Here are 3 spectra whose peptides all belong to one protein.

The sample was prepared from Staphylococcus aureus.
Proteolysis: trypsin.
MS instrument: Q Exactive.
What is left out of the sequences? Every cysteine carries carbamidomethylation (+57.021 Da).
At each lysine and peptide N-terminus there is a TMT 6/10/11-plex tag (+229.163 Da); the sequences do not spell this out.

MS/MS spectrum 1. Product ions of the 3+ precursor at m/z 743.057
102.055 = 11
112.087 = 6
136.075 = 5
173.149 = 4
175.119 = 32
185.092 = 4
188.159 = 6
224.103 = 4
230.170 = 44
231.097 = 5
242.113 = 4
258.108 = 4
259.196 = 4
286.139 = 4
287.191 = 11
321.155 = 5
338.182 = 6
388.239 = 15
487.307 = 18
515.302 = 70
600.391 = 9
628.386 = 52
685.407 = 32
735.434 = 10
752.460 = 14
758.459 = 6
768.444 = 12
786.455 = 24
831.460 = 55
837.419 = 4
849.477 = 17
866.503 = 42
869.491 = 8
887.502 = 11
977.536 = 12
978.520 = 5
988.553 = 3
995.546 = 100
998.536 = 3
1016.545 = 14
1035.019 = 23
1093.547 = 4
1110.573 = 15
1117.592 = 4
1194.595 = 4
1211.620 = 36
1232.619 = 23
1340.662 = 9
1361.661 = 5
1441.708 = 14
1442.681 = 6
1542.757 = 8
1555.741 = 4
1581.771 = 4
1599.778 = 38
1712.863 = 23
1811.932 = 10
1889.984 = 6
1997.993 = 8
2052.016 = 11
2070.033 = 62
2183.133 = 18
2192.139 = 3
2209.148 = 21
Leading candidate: GEVIGTTETDENGKYR
Probability: 0.99
Peak identities: 102.06 is imm. E | 112.09 is imm. R-NH3 | 136.08 is imm. Y | 175.12 is y1+ | 230.17 is tag ion | 231.10 is TE internal | 259.20 is a1+ | 287.19 is b1+ | 321.16 is y2-NH3+ | 338.18 is y2+ | 388.24 is a2+ | 487.31 is a3+ | 515.30 is b3+ | 600.39 is a4+ | 628.39 is b4+ | 685.41 is b5+ | 735.43 is y4-NH3+ | 752.46 is y4+ | 758.46 is a6+ | 768.44 is b6-H2O+ | 786.46 is b6+ | 849.48 is y5-NH3+ | 866.50 is y5+ | 869.49 is b7-H2O+ | 887.50 is b7+ | 977.54 is y6-H2O+ | 978.52 is y6-NH3+ | 988.55 is a8+ | 995.55 is y6+ | 998.54 is b8-H2O+ | 1016.55 is b8+ | 1093.55 is y7-NH3+ | 1110.57 is y7+ | 1117.59 is b9+ | 1194.60 is y8-NH3+ | 1211.62 is y8+ | 1232.62 is b10+ | 1340.66 is y9+ | 1361.66 is b11+ | 1441.71 is y10+ | 1542.76 is y11+ | 1581.77 is y12-H2O+ | 1599.78 is y12+ | 1712.86 is y13+ | 1811.93 is y14+ | 1889.98 is b14+

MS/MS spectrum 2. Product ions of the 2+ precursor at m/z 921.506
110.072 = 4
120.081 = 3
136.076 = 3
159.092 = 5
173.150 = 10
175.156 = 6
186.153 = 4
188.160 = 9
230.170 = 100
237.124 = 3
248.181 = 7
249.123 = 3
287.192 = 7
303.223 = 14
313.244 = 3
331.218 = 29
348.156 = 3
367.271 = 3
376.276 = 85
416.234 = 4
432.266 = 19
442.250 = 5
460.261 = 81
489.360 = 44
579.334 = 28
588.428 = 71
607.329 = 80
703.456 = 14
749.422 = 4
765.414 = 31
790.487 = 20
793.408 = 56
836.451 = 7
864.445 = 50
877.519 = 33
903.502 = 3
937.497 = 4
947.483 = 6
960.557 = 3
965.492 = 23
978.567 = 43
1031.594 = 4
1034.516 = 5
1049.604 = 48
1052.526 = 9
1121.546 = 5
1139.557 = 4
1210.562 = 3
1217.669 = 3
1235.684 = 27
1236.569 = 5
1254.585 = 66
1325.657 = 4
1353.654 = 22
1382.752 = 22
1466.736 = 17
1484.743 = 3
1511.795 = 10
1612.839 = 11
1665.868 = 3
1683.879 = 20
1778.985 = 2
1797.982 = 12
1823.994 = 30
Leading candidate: TEFWATSSDVLK
Probability: 0.99
Peak identities: 120.08 is imm. F | 159.09 is imm. W | 230.17 is tag ion | 303.22 is a1+ | 331.22 is b1+ | 376.28 is y1+ | 432.27 is a2+ | 442.25 is b2-H2O+ | 460.26 is b2+ | 489.36 is y2+ | 579.33 is a3+ | 588.43 is y3+ | 607.33 is b3+ | 703.46 is y4+ | 765.41 is a4+ | 790.49 is y5+ | 793.41 is b4+ | 836.45 is a5+ | 864.45 is b5+ | 877.52 is y6+ | 937.50 is a6+ | 947.48 is b6-H2O+ | 960.56 is y7-H2O+ | 965.49 is b6+ | 978.57 is y7+ | 1031.59 is y8-H2O+ | 1034.52 is b7-H2O+ | 1049.60 is y8+ | 1052.53 is b7+ | 1121.55 is b8-H2O+ | 1139.56 is b8+ | 1217.67 is y9-H2O+ | 1235.68 is y9+ | 1236.57 is b9-H2O+ | 1254.59 is b9+ | 1325.66 is a10+ | 1353.65 is b10+ | 1382.75 is y10+ | 1466.74 is b11+ | 1511.80 is y11+

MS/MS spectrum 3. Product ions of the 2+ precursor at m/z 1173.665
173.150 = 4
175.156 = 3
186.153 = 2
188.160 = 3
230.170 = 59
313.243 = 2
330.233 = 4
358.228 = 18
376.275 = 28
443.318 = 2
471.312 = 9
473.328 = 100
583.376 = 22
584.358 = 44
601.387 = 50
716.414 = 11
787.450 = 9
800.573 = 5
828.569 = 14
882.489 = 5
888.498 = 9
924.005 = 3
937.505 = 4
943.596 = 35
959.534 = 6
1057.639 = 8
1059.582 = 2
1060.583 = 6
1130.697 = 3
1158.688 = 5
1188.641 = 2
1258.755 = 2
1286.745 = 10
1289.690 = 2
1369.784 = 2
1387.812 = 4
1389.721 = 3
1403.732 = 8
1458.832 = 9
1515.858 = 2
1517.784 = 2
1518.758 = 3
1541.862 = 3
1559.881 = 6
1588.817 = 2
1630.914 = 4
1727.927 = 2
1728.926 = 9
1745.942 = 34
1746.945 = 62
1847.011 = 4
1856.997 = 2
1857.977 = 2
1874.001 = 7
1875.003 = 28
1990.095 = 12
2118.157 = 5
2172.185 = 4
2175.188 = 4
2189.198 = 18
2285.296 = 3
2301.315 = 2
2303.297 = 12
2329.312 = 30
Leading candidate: QLKDNTQTATADQPK
Probability: 0.99
Peak identities: 230.17 is tag ion | 330.23 is a1+ | 358.23 is b1+ | 376.28 is y1+ | 443.32 is a2+ | 471.31 is b2+ | 473.33 is y2+ | 583.38 is y3-H2O+ | 584.36 is y3-NH3+ | 601.39 is y3+ | 716.41 is y4+ | 787.45 is y5+ | 800.57 is a3+ | 828.57 is b3+ | 888.50 is y6+ | 937.51 is b13++ | 943.60 is b4+ | 959.53 is y7+ | 1057.64 is b5+ | 1060.58 is y8+ | 1130.70 is a6+ | 1158.69 is b6+ | 1188.64 is y9+ | 1258.76 is a7+ | 1286.75 is b7+ | 1289.69 is y10+ | 1369.78 is b8-H2O+ | 1403.73 is y11+ | 1458.83 is b9+ | 1518.76 is y12+ | 1541.86 is b10-H2O+ | 1559.88 is b10+ | 1630.91 is b11+ | 1727.93 is b12-H2O+ | 1728.93 is b12-NH3+ | 1745.94 is b12+ | 1746.95 is b12+ iso1 | 1874.00 is b13+

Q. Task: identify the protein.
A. Serine-aspartate repeat-containing protein C (sdrC, Q99W48).

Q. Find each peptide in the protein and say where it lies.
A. QLKDNTQTATADQPK (81-95), TEFWATSSDVLK (210-221), GEVIGTTETDENGKYR (643-658).

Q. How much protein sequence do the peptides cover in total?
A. covered=43; length=953 residues; coverage=5%